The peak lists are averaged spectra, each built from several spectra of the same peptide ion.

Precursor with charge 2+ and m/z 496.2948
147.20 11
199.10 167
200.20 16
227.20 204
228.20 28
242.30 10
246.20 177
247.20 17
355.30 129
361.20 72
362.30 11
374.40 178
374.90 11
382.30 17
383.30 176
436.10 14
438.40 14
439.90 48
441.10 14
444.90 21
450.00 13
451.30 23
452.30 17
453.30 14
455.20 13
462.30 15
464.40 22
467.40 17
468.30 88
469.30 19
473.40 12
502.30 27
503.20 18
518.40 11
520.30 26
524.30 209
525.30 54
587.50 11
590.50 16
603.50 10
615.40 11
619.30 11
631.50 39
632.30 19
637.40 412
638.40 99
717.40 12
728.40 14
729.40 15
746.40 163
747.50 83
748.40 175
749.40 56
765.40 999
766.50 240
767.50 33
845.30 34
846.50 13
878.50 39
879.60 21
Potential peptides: {"LLQIYDVK": "99%"}
Mods: none | Matched intensity: 87% | Organism: Escherichia coli
Peak annotations:
- 199.10: a2
- 227.20: b2
- 246.20: y2
- 355.30: b3
- 361.20: y3
- 362.30: y3 M+1
- 374.40: y6-H2O++
- 383.30: y6++
- 439.90: y7++
- 451.30: b4-NH3
- 468.30: b4
- 469.30: b4 M+1
- 524.30: y4
- 525.30: y4 M+1
- 631.50: b5
- 637.40: y5
- 638.40: y5 M+1
- 746.40: b6
- 747.50: b6 M+1
- 748.40: y6-NH3
- 749.40: y6-NH3 M+1
- 765.40: y6
- 766.50: y6 M+1
- 878.50: y7
- 879.60: y7 M+1

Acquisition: Organism: Escherichia coli. How were the ions fragmented? By CID. MS2 resolution: low (0.5 m/z tolerance).